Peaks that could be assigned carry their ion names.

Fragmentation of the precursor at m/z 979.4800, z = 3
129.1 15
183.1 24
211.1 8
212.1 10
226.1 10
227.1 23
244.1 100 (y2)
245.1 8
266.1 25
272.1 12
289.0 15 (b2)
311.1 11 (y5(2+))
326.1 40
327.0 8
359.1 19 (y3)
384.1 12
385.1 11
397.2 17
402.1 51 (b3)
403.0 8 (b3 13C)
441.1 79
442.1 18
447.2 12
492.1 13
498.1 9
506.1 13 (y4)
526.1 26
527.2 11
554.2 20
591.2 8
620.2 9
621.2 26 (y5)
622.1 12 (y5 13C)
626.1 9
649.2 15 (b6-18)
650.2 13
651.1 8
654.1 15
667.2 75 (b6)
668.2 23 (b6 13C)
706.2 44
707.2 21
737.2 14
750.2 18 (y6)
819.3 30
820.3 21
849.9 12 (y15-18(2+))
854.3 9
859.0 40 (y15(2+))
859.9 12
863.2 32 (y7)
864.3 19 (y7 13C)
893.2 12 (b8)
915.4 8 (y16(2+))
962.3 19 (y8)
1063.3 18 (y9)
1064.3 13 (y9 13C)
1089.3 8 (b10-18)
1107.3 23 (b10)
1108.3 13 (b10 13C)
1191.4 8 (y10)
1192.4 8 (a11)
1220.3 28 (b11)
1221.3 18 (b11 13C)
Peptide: QC(cam)LPPAPEVDIPIDAEQTVLEDFDPK
Conf.: 99%
Competing matches: none close
PTMs: carbamidomethylation on C2
Elemental formula: C130H202N30O45S
Calculated monoisotopic mass: 2935.4161 Da
Share of listed intensity explained: 52%
Bonds covered: 15 of 25
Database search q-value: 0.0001
From protein: DnaJ-like-2, isoform A (Droj2, Q9VFV9)
Residues: 348-373
Taxon: Drosophila melanogaster
Stretches of unproven order: Q1-C2, P4-A6, P7-E8, V9-D10, P12-E16, P25-K26

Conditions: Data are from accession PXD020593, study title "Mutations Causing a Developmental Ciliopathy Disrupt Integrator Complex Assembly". Species in the dataset: Drosophila melanogaster and Homo sapiens. The sample: strain: S2. Digestion of the proteins employed trypsin. These spectra were measured on Orbitrap Fusion. MS2 resolution: low (0.5 m/z tolerance).